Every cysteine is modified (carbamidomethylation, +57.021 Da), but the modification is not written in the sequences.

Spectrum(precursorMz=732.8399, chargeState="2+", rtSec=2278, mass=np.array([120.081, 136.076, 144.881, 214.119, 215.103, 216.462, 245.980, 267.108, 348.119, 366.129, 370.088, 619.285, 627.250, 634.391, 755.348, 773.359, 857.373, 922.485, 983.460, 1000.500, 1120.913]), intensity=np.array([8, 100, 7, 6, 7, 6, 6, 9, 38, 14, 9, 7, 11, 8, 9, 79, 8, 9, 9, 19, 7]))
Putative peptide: DSYVNIPGHGYDK
Reliability: 90%
Modified residues: none
Elemental formula: C65H93N17O22
Precursor error: -2.0 ppm
Explained intensity: 73%
Bond coverage: 4 of 12
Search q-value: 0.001
Interpreted peaks:
136.076  Y immonium
773.359  y7
348.119  b3-H2O
366.129  b3
627.250  int(PGHGYD)
983.460  b9
755.348  y7-H2O
619.285  y5
214.119  int(VN)

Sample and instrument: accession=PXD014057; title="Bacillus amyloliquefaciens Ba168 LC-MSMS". The sample was taken from Bacillus amyloliquefaciens. Enzymatic digestion was performed using trypsin. Instrument | Q Exactive.